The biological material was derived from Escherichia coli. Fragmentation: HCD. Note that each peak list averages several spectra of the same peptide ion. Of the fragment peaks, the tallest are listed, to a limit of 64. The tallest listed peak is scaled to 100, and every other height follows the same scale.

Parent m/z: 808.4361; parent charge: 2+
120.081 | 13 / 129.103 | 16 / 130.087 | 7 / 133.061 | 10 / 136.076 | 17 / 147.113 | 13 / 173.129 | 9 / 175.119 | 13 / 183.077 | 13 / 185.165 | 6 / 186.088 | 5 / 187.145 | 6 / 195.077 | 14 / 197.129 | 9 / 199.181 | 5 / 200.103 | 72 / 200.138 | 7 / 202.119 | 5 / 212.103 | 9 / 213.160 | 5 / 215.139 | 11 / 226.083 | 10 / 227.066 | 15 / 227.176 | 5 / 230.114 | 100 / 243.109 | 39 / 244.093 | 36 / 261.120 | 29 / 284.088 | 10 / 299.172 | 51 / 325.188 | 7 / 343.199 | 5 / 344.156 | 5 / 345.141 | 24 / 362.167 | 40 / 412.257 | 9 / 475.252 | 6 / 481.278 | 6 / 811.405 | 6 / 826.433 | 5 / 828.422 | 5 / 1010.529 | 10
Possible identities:
- AQVINTNSLSLITQN | very strong
Mods: none
Formula: C68H118N20O25
Calculated mass: 1614.8577 Da
Protein match: Flagellin (fliC, P04949)
Species: Escherichia coli
Stretches of unproven order: A1-Q2, N5-S8, L9-L11
Ion assignments:
  133.061 y1
  183.077 b2-NH3
  185.165 internal VI-CO
  187.145 internal IT-CO
  197.129 internal IT-H2O
  199.181 internal LI-CO
  200.103 b2
  202.119 internal TQ-CO
  212.103 internal TQ-H2O
  213.160 internal VI
  215.139 internal IT
  227.176 internal LI
  230.114 internal TQ
  243.109 y2-H2O
  244.093 y2-NH3
  261.120 y2
  299.172 b3
  325.188 internal ITQ-H2O
  343.199 internal ITQ
  344.156 y3-H2O
  345.141 y3-NH3
  362.167 y3
  412.257 b4
  475.252 y4
  828.422 b8
  1010.529 b10-H2O